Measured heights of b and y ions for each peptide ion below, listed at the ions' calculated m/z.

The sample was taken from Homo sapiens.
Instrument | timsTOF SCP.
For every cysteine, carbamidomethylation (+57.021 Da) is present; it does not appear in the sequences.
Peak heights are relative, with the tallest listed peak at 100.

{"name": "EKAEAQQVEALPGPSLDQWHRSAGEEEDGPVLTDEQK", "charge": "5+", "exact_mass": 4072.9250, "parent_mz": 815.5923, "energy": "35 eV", "mz_array": [393.193, 529.262, 542.767, 599.309, 733.373, 785.379, 986.515, 1084.527, 1535.770], "intensity_array": [59, 39, 61, 100, 60, 33, 28, 42, 5], "label": ["b7 2+", "b5", "b10 2+", "b11 2+", "y6", "b7", "y9", "b10", "b15"]}

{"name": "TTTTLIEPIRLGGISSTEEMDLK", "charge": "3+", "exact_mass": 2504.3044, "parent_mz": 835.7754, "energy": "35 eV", "mz_array": [304.150, 405.198, 518.282, 605.287, 631.366, 677.390, 733.932, 764.349, 768.390, 873.459, 937.980, 994.522, 1039.461, 1051.064, 1101.588, 1152.112, 1152.545], "intensity_array": [36, 84, 48, 85, 49, 58, 72, 34, 83, 100, 99, 98, 46, 78, 46, 63, 48], "label": ["b3", "b4", "b5", "y11 2+", "b6", "b13 2+", "b14 2+", "y6", "y14 2+", "y16 2+", "y17 2+", "y18 2+", "y9", "y19 2+", "y20 2+", "y21 2+", "y10"]}

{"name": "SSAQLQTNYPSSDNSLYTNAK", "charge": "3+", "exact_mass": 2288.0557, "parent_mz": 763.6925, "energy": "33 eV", "mz_array": [374.167, 487.251, 596.304, 615.310, 648.807, 709.388, 716.357, 730.339, 796.420, 830.400, 958.455, 993.464, 1022.485, 1112.522, 1296.607], "intensity_array": [77, 78, 70, 22, 86, 100, 32, 82, 54, 46, 59, 38, 43, 10, 37], "label": ["b4", "b5", "y5", "b6", "y12 2+", "y6", "b7", "y13 2+", "y7", "b8", "y17 2+", "b9", "y18 2+", "y10", "y12"]}

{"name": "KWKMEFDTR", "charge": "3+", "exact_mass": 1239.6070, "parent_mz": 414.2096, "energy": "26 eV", "mz_array": [276.167, 287.662, 315.182, 391.194, 463.724, 538.262, 667.305, 703.360, 798.345, 926.440], "intensity_array": [56, 5, 53, 70, 100, 55, 26, 31, 23, 33], "label": ["y2", "b4 2+", "b2", "y3", "y7 2+", "y4", "y5", "b5", "y6", "y7"]}

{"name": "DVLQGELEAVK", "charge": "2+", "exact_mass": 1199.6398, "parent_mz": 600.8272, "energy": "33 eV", "mz_array": [215.103, 317.218, 328.187, 446.261, 513.267, 559.345, 642.309, 688.388, 745.409, 873.468, 884.436, 986.552], "intensity_array": [32, 39, 23, 100, 27, 35, 73, 19, 69, 44, 12, 5], "label": ["b2", "y3", "b3", "y4", "b5", "y5", "b6", "y6", "y7", "y8", "b8", "y9"]}

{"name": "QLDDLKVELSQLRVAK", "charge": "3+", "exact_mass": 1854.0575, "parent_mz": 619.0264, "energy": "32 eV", "mz_array": [317.218, 357.177, 357.735, 401.251, 457.793, 472.204, 473.319, 522.314, 571.309, 571.848, 585.288, 586.404, 635.338, 635.896, 692.438, 714.462, 749.951, 801.494, 807.465, 854.983, 864.007, 914.578, 1043.621, 1142.689], "intensity_array": [94, 44, 73, 67, 53, 58, 15, 74, 46, 51, 44, 72, 6, 100, 33, 59, 57, 37, 76, 44, 73, 34, 37, 14], "label": ["y3", "b3", "y6 2+", "y7 2+", "y8 2+", "b4", "y4", "y9 2+", "b10 2+", "y10 2+", "b5", "y5", "b11 2+", "y11 2+", "y12 2+", "y6", "y13 2+", "y7", "y14 2+", "b15 2+", "y15 2+", "y8", "y9", "y10"]}

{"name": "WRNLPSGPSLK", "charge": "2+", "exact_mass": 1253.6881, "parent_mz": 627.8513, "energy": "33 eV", "mz_array": [147.113, 444.282, 570.315, 667.367, 685.388, 798.472, 811.421, 995.506], "intensity_array": [9, 45, 61, 100, 23, 37, 37, 19], "label": ["y1", "y4", "b4", "b5", "y7", "y8", "b7", "b9"]}

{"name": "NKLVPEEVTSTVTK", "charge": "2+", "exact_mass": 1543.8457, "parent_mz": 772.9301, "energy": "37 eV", "mz_array": [243.145, 356.229, 455.298, 636.356, 681.393, 1090.563], "intensity_array": [54, 93, 100, 64, 44, 46], "label": ["b2", "b3", "b4", "y6", "b6", "y10"]}

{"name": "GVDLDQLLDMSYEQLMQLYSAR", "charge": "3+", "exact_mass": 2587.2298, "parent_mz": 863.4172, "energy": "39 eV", "mz_array": [175.119, 333.188, 385.208, 434.721, 496.251, 500.235, 555.292, 609.336, 628.294, 737.394, 741.378, 744.861, 854.462, 868.435, 924.437, 969.489, 981.519, 1100.529, 1109.577, 1187.561, 1238.620], "intensity_array": [6, 89, 84, 6, 74, 70, 100, 40, 43, 84, 60, 62, 43, 52, 87, 22, 61, 60, 48, 62, 26], "label": ["y1", "y3", "b4", "y7 2+", "y4", "b5", "y9 2+", "y5", "b6", "y6", "b7", "y12 2+", "b8", "y7", "y15 2+", "b9", "y8", "b10", "y9", "b11", "y10"]}

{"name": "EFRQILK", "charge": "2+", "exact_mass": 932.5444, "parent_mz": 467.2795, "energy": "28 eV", "mz_array": [260.197, 433.219, 501.340, 561.278, 657.441, 674.362, 787.446, 804.509], "intensity_array": [46, 46, 34, 100, 29, 48, 27, 19], "label": ["y2", "b3", "y4", "b4", "y5", "b5", "b6", "y6"]}

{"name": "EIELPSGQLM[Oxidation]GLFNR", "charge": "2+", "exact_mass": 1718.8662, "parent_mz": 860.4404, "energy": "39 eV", "mz_array": [243.134, 372.177, 436.230, 485.261, 606.336, 669.345, 753.371, 994.514, 1051.535, 1235.620, 1348.704], "intensity_array": [52, 56, 100, 69, 71, 7, 67, 20, 41, 60, 7], "label": ["b2", "b3", "y3", "b4", "y5", "b6", "y6", "y8", "y9", "y11", "y12"]}

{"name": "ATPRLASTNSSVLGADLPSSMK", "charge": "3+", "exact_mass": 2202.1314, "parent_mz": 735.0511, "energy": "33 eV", "mz_array": [452.217, 456.749, 500.265, 509.766, 543.781, 549.270, 559.300, 593.315, 610.367, 649.857, 662.354, 697.399, 771.400, 777.381, 798.447, 827.942, 848.418, 905.440, 912.490, 967.504, 999.522, 1018.524, 1086.554, 1117.592, 1185.622], "intensity_array": [72, 65, 56, 59, 82, 100, 50, 85, 52, 74, 40, 62, 49, 47, 39, 68, 51, 91, 31, 46, 53, 15, 26, 45, 24], "label": ["y4", "b9 2+", "b10 2+", "y10 2+", "b11 2+", "y5", "y11 2+", "b12 2+", "b6", "b13 2+", "y6", "b7", "b16 2+", "y7", "b8", "b17 2+", "y8", "y9", "b9", "y19 2+", "b10", "y10", "b11", "y11", "b12"]}